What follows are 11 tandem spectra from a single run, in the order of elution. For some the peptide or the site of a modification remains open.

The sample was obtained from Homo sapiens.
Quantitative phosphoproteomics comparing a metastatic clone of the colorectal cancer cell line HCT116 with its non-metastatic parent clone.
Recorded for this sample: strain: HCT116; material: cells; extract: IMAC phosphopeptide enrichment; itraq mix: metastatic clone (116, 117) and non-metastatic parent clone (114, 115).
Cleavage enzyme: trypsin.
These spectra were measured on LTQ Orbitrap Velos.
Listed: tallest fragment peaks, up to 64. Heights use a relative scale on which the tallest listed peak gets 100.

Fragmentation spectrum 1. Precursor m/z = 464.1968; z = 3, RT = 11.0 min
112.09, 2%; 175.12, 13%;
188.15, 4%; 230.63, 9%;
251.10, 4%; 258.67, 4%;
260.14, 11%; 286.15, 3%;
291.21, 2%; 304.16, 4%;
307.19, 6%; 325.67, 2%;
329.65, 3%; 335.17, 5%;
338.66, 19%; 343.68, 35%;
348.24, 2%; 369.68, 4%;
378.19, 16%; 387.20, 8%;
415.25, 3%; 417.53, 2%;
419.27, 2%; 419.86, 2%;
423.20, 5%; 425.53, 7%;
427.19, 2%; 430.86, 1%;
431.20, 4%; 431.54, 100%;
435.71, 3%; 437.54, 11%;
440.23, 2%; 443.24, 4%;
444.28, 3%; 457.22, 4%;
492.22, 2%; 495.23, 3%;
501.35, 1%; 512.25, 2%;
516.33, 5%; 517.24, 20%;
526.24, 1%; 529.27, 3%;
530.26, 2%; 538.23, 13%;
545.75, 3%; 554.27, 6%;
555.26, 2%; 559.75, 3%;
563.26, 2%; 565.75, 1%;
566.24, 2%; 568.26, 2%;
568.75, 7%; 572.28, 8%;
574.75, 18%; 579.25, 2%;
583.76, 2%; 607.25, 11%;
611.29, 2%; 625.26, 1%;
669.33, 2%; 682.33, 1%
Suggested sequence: [iTRAQ4plex]-DYDS[Phospho]PERER
How sure: 99%
Annotated peaks:
175.12	y1+ +R
304.16	y2+ +E
230.63	y3++ +R
343.68	y5++ +PE
260.14	b1+ +[iTRAQ4plex]-D
423.20	b2+ +Y
538.23	b3+ +D
286.15	y2-H2O+
443.24	y3-NH3+
572.28	y4-NH3+
669.33	y5-NH3+
335.17	y5-NH3++
378.19	y6-H3PO4++
435.71	y7-H3PO4++
517.24	y8-H3PO4++
607.25	b4-H3PO4+
495.23	b7-H3PO4++
559.75	b8-H3PO4++
431.54	precursor-H3PO4+++
512.25	PERE internal
112.09	imm R-NH3

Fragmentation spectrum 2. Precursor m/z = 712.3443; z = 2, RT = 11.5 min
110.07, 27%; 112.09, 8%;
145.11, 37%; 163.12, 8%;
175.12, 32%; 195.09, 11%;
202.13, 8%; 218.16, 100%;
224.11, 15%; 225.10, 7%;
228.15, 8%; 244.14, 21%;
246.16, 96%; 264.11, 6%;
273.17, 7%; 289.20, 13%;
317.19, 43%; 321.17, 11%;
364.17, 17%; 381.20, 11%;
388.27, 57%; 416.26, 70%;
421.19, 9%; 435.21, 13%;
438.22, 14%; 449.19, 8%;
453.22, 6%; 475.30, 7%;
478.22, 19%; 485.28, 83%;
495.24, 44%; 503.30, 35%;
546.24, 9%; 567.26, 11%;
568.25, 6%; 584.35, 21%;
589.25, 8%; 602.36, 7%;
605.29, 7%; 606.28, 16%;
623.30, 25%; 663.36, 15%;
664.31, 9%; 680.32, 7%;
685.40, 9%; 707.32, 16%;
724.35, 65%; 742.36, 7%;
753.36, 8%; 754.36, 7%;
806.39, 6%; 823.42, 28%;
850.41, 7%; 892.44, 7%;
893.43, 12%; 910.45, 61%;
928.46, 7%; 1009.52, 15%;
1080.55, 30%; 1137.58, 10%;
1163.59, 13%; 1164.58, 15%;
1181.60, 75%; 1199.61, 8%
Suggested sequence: [iTRAQ4plex]-TAVSVTQGGHS[Phospho]R
How sure: 99%
Annotated peaks:
175.12	y1+ +R
246.16	b1+ +[iTRAQ4plex]-T
317.19	b2+ +A
416.26	b3+ +V
503.30	b4+ +S
602.36	b5+ +V
244.14	y2-H3PO4+
381.20	y3-H3PO4+
438.22	y4-H3PO4+
495.24	y5-H3PO4+
623.30	y6-H3PO4+
724.35	y7-H3PO4+
823.42	y8-H3PO4+
910.45	y9-H3PO4+
1009.52	y10-H3PO4+
1080.55	y11-H3PO4+
485.28	b4-H2O+
584.35	b5-H2O+
685.40	b6-H2O+
218.16	a1+
289.20	a2+
388.27	a3+
475.30	a4+
663.36	precursor-H3PO4++
195.09	GH internal
110.07	imm H
112.09	imm R-NH3

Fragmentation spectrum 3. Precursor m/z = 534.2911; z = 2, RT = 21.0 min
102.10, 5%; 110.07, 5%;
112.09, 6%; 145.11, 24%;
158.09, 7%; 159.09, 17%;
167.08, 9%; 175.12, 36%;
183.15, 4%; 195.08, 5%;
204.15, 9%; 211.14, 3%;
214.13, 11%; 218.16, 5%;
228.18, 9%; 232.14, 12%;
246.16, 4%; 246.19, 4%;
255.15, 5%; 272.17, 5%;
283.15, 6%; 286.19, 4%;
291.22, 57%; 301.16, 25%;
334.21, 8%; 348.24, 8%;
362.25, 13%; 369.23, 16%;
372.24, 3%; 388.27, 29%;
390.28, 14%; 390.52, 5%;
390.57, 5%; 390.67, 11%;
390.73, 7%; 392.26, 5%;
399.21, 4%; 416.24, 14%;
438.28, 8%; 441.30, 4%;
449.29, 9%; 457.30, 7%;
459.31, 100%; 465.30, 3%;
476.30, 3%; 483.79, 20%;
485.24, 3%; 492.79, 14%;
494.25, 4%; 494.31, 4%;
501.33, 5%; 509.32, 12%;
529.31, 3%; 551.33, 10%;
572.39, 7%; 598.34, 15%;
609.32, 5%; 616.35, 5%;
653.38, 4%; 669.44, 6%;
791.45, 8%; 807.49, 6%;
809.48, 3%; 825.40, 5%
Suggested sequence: [iTRAQ4plex]-SS[Phospho]PLPAK[iTRAQ4plex]
How sure: 95%
Annotated peaks:
291.22	y1+ +K[iTRAQ4plex]
362.25	y2+ +A
459.31	y3+ +P
572.39	y4+ +L
669.44	y5+ +P
232.14	b1+ +[iTRAQ4plex]-S
441.30	y3-H2O+
301.16	b2-H3PO4+
204.15	a1+
145.11	whole tag

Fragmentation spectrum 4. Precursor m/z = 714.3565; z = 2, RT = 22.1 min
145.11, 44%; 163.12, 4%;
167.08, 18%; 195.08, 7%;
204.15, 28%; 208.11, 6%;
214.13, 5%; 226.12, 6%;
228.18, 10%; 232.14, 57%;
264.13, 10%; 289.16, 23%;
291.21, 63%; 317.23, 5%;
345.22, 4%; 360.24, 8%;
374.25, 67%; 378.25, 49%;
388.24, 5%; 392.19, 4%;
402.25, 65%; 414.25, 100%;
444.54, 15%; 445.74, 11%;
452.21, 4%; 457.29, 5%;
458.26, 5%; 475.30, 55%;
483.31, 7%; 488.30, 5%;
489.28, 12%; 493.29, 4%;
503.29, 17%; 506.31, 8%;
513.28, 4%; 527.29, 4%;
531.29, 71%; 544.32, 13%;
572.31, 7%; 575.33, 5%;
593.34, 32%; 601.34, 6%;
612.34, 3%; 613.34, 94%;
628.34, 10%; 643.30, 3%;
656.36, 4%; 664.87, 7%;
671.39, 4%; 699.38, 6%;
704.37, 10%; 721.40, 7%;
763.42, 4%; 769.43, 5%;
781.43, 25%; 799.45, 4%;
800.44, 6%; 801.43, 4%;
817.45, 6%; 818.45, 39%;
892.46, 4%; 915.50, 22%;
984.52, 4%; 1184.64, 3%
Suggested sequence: [iTRAQ4plex]-SGLEPASS[Phospho]PSK[iTRAQ4plex]
How sure: 95%
Annotated peaks:
291.21	y1+ +K[iTRAQ4plex]
378.25	y2+ +S
475.30	y3+ +P
232.14	b1+ +[iTRAQ4plex]-S
289.16	b2+ +G
402.25	b3+ +L
531.29	b4+ +E
628.34	b5+ +P
699.38	b6+ +A
360.24	y2-H2O+
457.29	y3-H2O+
544.32	y4-H3PO4+
799.45	y7-H3PO4+
513.28	b4-H2O+
204.15	a1+
374.25	a3+
503.29	a4+
671.39	a6+
145.11	whole tag

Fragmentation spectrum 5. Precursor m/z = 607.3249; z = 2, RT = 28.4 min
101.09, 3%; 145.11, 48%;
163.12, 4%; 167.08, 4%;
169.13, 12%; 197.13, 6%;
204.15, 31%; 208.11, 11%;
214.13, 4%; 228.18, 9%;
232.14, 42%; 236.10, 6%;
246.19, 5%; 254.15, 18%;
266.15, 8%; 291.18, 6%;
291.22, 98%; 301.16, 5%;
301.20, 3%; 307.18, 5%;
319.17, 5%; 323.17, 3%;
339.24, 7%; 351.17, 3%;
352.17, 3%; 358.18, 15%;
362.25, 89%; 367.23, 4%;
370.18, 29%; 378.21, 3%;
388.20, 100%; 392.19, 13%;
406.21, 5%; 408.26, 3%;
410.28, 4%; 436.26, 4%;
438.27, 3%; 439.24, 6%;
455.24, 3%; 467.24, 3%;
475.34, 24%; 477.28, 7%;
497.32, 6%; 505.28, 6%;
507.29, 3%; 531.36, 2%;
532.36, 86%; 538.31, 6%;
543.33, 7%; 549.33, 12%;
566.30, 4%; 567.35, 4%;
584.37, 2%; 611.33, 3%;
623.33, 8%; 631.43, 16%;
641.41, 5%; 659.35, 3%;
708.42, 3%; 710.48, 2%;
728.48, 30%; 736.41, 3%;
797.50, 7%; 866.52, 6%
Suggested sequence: [iTRAQ4plex]-SSS[Phospho]PVGLAK[iTRAQ4plex]
How sure: 99%
Annotated peaks:
291.22	y1+ +K[iTRAQ4plex]
362.25	y2+ +A
475.34	y3+ +L
532.36	y4+ +G
631.43	y5+ +V
728.48	y6+ +P
232.14	b1+ +[iTRAQ4plex]-S
319.17	b2+ +S
797.50	y7-H3PO4+
439.24	y7-H2O++
301.16	b2-H2O+
388.20	b3-H3PO4+
204.15	a1+
291.18	a2+
169.13	PV-CO internal
197.13	PV internal
254.15	PVG internal
367.23	PVGL internal
438.27	PVGLA internal
145.11	whole tag

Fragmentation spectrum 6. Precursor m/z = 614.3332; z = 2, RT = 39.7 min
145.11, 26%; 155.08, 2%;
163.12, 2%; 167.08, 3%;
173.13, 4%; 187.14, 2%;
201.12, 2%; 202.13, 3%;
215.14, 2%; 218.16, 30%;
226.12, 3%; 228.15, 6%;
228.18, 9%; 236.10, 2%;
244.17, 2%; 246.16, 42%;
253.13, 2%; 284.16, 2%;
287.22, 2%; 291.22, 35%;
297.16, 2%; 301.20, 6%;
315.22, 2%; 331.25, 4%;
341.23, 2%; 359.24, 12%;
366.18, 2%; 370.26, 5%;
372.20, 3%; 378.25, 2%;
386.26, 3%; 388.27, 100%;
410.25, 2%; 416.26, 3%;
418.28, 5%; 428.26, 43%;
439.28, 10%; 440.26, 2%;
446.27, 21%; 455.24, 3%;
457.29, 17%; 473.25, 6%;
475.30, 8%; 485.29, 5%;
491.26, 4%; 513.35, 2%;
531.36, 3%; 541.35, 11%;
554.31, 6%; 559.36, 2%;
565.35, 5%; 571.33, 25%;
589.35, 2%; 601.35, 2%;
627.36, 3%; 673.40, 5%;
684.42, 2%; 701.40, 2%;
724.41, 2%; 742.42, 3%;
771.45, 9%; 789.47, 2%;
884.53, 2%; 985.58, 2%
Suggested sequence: [iTRAQ4plex]-TISINS[Phospho]PK[iTRAQ4plex]
How sure: 99%
Annotated peaks:
291.22	y1+ +K[iTRAQ4plex]
388.27	y2+ +P
246.16	b1+ +[iTRAQ4plex]-T
359.24	b2+ +I
446.27	b3+ +S
559.36	b4+ +I
673.40	b5+ +N
370.26	y2-H2O+
457.29	y3-H3PO4+
571.33	y4-H3PO4+
684.42	y5-H3PO4+
771.45	y6-H3PO4+
884.53	y7-H3PO4+
341.23	b2-H2O+
428.26	b3-H2O+
541.35	b4-H2O+
742.42	b6-H3PO4+
218.16	a1+
331.25	a2+
418.28	a3+
531.36	a4+
565.35	precursor-H3PO4++
173.13	IS-CO internal
201.12	IS internal
145.11	whole tag

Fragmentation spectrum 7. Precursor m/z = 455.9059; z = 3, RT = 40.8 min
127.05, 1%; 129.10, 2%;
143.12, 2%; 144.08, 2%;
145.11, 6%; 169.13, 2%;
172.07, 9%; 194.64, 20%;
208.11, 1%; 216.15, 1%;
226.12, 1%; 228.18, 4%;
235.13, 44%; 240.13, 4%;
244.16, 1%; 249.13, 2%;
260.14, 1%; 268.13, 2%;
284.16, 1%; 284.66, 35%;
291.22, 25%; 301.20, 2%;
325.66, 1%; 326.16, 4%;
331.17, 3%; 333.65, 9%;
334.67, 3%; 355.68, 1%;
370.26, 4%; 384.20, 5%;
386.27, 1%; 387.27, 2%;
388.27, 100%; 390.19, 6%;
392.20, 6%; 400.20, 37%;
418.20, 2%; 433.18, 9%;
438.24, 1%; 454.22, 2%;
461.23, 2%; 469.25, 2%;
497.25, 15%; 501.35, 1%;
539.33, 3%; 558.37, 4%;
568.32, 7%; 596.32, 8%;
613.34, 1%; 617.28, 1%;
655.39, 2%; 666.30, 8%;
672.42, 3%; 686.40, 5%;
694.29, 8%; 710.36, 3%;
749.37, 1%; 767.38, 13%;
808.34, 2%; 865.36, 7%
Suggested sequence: [iTRAQ4plex]-ADS[Phospho]PVNGLPK[iTRAQ4plex]
How sure: 99%
Annotated peaks:
291.22	y1+ +K[iTRAQ4plex]
388.27	y2+ +P
194.64	y2++
501.35	y3+ +L
558.37	y4+ +G
672.42	y5+ +N
216.15	b1+ +[iTRAQ4plex]-A
331.17	b2+ +D
694.29	b5+ +S[Phospho]PV
808.34	b6+ +N
865.36	b7+ +G
370.26	y2-H2O+
655.39	y5-NH3+
400.20	b3-H3PO4+
497.25	b4-H3PO4+
596.32	b5-H3PO4+
710.36	b6-H3PO4+
767.38	b7-H3PO4+
666.30	a5+
144.08	NG-CO internal
172.07	NG internal
145.11	whole tag

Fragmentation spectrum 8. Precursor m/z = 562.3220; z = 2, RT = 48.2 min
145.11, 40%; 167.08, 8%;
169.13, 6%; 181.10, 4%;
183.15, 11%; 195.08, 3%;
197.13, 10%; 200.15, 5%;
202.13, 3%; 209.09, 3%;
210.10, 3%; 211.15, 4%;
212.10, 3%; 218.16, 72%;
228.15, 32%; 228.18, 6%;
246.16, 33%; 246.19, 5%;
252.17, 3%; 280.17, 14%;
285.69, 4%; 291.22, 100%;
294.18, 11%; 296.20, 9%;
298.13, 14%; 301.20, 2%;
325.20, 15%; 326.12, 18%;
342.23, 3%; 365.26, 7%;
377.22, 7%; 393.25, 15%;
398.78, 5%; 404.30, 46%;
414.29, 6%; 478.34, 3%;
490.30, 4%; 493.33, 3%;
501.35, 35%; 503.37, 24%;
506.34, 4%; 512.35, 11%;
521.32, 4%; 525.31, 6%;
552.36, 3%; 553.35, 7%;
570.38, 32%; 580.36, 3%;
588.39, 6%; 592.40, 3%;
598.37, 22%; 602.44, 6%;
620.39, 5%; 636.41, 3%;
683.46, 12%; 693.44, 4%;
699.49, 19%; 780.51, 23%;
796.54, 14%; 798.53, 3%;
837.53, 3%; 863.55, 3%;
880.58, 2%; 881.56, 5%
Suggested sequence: [iTRAQ4plex]-TPIS[Phospho]PLK[iTRAQ4plex]
How sure: 85%
Other contenders: [iTRAQ4plex]-T[Phospho]PISPLK[iTRAQ4plex] - 15%
The doubt is over which residue is modified.
Annotated peaks (best match):
291.22	y1+ +K[iTRAQ4plex]
404.30	y2+ +L
501.35	y3+ +P
246.16	b1+ +[iTRAQ4plex]-T
570.38	y4-H3PO4+
285.69	y4-H3PO4++
683.46	y5-H3PO4+
342.23	y5-H3PO4++
780.51	y6-H3PO4+
325.20	b2-H2O+
525.31	b4-H3PO4+
218.16	a1+
183.15	PI-CO internal
211.15	PI internal
145.11	whole tag

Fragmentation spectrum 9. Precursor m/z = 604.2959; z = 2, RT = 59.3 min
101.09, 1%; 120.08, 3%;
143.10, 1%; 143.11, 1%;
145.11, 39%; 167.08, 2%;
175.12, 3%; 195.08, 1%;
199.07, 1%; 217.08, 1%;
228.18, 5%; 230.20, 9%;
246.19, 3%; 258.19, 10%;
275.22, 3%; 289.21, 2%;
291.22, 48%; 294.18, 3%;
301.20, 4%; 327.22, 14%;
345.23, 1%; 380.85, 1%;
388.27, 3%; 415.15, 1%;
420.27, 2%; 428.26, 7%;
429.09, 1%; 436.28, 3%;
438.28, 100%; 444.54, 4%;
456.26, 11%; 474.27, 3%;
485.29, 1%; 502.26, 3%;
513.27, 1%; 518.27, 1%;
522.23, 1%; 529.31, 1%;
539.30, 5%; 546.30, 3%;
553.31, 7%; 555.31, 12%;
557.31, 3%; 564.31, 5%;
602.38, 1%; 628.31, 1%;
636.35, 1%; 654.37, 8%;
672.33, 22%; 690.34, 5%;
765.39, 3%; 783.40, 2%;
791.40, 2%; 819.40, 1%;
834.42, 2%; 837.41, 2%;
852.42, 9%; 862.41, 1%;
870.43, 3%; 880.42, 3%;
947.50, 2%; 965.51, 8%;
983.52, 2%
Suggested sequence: [iTRAQ4plex]-LS[Phospho]ETDFK[iTRAQ4plex]
How sure: 80%
Other contenders: [iTRAQ4plex]-LSET[Phospho]DFK[iTRAQ4plex] - 15%
The doubt is over which residue is modified.
Annotated peaks (best match):
291.22	y1+ +K[iTRAQ4plex]
438.28	y2+ +F
553.31	y3+ +D
783.40	y5+ +ET
258.19	b1+ +[iTRAQ4plex]-L
420.27	y2-H2O+
636.35	y4-H2O+
765.39	y5-H2O+
852.42	y6-H3PO4+
327.22	b2-H3PO4+
456.26	b3-H3PO4+
557.31	b4-H3PO4+
672.33	b5-H3PO4+
819.40	b6-H3PO4+
230.20	a1+
555.31	precursor-H3PO4++
199.07	TD-H2O internal
217.08	TD internal
120.08	imm F
145.11	whole tag

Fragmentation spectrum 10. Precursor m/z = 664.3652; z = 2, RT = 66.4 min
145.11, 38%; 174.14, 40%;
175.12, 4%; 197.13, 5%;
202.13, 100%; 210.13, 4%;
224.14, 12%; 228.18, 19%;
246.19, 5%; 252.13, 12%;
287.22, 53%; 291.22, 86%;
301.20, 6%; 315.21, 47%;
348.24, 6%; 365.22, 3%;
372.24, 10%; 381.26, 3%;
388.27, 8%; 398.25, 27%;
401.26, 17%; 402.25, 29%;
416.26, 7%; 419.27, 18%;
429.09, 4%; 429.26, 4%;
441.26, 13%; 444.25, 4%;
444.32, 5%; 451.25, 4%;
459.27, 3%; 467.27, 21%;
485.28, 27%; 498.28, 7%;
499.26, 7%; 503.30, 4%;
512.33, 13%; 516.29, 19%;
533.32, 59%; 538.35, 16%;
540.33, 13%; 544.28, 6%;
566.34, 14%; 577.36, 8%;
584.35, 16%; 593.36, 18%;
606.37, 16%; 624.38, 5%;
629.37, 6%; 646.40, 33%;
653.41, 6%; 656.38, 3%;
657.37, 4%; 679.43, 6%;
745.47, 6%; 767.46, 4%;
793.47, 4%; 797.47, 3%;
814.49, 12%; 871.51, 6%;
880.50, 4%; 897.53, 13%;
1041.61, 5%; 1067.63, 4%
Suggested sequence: [iTRAQ4plex]-GLTS[Phospho]VINQK[iTRAQ4plex]
How sure: 98%
Annotated peaks:
291.22	y1+ +K[iTRAQ4plex]
419.27	y2+ +Q
533.32	y3+ +N
646.40	y4+ +I
745.47	y5+ +V
202.13	b1+ +[iTRAQ4plex]-G
315.21	b2+ +L
416.26	b3+ +T
401.26	y2-H2O+
402.25	y2-NH3+
516.29	y3-NH3+
629.37	y4-NH3+
814.49	y6-H3PO4+
398.25	b3-H2O+
485.28	b4-H3PO4+
584.35	b5-H3PO4+
174.14	a1+
287.22	a2+
388.27	a3+
145.11	whole tag

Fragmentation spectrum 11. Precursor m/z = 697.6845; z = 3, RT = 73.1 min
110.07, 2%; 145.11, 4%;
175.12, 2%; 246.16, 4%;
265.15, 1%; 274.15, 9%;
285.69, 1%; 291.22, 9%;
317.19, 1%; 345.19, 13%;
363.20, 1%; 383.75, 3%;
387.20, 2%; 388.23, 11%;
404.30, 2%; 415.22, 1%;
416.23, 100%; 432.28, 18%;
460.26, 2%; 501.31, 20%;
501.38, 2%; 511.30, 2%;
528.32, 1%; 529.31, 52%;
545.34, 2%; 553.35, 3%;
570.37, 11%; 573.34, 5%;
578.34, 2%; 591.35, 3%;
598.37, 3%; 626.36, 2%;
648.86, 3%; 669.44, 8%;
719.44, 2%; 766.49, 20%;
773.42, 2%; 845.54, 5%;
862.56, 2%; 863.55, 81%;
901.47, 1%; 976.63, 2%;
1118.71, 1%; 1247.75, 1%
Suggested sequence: [iTRAQ4plex]-SSQIGAVVS[Phospho]HQSSVIPDR
How sure: 40%
Other contenders: [iTRAQ4plex]-SS[Phospho]QIGAVVSHQSSVIPDR - 15%; [iTRAQ4plex]-S[Phospho]SQIGAVVSHQSSVIPDR - 5%
The doubt is over which residue is modified.
Annotated peaks (best match):
175.12	y1+ +R
387.20	y3+ +PD
773.42	y7+
901.47	y8+ +Q
110.07	imm H
145.11	whole tag